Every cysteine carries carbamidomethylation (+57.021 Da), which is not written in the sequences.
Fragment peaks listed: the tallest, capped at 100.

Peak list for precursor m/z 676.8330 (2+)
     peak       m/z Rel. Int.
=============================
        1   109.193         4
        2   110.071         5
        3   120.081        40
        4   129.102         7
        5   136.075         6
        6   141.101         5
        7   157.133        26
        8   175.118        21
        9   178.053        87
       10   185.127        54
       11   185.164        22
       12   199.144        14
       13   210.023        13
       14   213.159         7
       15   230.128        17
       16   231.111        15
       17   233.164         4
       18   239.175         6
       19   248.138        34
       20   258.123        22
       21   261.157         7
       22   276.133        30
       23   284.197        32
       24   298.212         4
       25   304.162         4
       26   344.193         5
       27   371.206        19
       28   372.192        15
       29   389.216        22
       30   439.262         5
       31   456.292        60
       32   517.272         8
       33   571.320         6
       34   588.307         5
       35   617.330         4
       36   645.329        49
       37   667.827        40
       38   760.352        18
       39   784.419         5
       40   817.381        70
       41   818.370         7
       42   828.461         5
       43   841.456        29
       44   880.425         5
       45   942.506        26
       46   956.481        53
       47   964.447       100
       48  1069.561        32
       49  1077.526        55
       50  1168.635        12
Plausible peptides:
1. QFIFGDGAGGVER | almost certain, 99%
Mods: none
Calculated monoisotopic mass: 1351.6521 Da
Precursor error: -0.5 ppm
Matched intensity: 50%
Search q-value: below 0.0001
Protein: ATPase (RAM_06020, A0A9R0NS93)
Precursor neutral mass: 1351.651 Da
Order not fixed by the main ion series: Q1-F2, G9-V11
Assignments: [(120.08, "imm. F"), (175.12, "y(1)"), (233.16, "int FI-CO"), (248.14, "a(2)"), (258.12, "b(2)-H2O"), (261.16, "int FI"), (276.13, "b(2)"), (304.16, "y(2)"), (371.21, "b(3)-H2O"), (372.19, "b(3)-NH3"), (389.22, "b(3)"), (517.27, "y(5)"), (588.31, "y(6)"), (645.33, "y(7)"), (667.83, "prec-H2O²⁺"), (760.35, "y(8)"), (817.38, "y(9)"), (818.37, "b(8)-H2O"), (964.45, "y(10)"), (1077.53, "y(11)")]
Probable second peptide in the scan: AIVIDGNVDPALR (2+), giving b(2) 185.13, b(3) 284.20, y(4) 456.29, y(5) 571.32, y(9) 956.48, y(10) 1069.56, y(11) 1168.64

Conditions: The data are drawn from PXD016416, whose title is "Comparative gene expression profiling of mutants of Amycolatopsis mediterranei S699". Taxonomy: Amycolatopsis mediterranei S699. The sample: material: cells. The enzyme used for digestion was trypsin. Which instrument? Q Exactive.